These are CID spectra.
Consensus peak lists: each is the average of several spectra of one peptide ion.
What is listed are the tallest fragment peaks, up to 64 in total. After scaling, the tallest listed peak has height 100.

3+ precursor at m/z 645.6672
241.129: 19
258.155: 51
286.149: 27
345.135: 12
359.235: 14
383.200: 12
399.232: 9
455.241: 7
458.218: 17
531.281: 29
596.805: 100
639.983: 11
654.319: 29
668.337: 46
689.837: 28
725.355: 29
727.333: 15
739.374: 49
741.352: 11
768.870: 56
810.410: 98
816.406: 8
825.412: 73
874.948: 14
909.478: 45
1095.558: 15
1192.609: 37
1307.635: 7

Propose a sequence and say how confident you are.
WVLSAADPWVAAHGDLAR
Chance of being right: 99%

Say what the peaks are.
258.155 a2 | 286.149 b2 | 345.135 int(SAAD) | 359.235 y3 | 383.200 int(PWV) | 399.232 b3 | 455.241 y9 2+ | 531.281 y5 | 596.805 y11 2+ | 639.983 prec-NH3 3+ | 654.319 y12 2+ | 668.337 y6 | 689.837 y13 2+ | 725.355 y14 2+ | 739.374 y7 | 768.870 y15 2+ | 810.410 y8 | 816.406 y16-H2O 2+ | 825.412 y16 2+ | 874.948 y17 2+ | 909.478 y9 | 1095.558 y10 | 1192.609 y11 | 1307.635 y12

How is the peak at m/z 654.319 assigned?
Peak m/z 654.319 -> y12 2+: the last 12 residues (DPWVAAHGDLAR), charge 2+.